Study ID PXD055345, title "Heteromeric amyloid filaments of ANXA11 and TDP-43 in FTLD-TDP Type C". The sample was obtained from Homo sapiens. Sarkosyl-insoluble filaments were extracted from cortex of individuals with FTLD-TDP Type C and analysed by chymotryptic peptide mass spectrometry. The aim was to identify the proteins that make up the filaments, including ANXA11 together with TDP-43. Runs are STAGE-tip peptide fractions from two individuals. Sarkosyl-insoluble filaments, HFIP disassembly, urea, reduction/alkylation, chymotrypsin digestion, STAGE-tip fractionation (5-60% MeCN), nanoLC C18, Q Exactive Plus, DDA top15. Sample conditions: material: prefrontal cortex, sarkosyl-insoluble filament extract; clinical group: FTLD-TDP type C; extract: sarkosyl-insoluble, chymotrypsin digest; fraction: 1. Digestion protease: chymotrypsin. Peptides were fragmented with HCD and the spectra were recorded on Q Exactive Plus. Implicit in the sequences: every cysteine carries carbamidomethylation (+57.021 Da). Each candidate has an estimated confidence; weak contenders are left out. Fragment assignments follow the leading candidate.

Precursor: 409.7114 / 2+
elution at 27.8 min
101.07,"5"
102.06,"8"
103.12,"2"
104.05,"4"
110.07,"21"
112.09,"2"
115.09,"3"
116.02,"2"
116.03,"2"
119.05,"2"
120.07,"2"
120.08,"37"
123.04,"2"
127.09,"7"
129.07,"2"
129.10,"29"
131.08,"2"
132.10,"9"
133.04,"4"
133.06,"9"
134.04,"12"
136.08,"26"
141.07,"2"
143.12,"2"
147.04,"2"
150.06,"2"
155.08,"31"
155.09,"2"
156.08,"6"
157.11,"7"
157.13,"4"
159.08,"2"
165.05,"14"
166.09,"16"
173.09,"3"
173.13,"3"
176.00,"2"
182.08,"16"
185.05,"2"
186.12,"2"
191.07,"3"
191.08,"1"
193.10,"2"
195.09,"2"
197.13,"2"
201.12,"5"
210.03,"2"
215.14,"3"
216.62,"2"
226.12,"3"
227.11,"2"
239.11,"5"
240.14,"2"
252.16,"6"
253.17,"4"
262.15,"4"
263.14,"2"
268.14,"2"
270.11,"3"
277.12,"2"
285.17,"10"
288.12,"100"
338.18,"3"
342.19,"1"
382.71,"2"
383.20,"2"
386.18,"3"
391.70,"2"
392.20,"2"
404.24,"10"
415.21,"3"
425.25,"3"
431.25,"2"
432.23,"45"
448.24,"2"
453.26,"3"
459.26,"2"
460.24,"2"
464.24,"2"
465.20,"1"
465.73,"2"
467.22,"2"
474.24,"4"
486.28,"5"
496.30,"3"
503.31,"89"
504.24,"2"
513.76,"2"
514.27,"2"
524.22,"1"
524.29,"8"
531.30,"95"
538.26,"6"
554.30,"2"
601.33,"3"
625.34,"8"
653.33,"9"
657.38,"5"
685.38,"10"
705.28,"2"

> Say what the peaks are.
immonium Q = 101.07 | immonium R-NH3 = 112.09 | y1-H2O = 116.03 | immonium F = 120.08 | internal-PG-CO = 127.09 | y1 = 134.04 | internal-PG = 155.08 | y2 = 191.07 | internal-VP = 197.13 | b2-NH3 = 268.14 | y3-H2O = 270.11 | b2 = 285.17 | y3 = 288.12 | a3 = 404.24 | b3-NH3 = 415.21 | b3 = 432.23 | a4 = 503.31 | b4-NH3 = 514.27 | b4 = 531.30 | a6 = 657.38 | b6 = 685.38

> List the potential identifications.
RQFVPGD (0.99)

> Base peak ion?
The ion y3 accounts for m/z 288.12: the last 3 residues (PGD), charge 1+.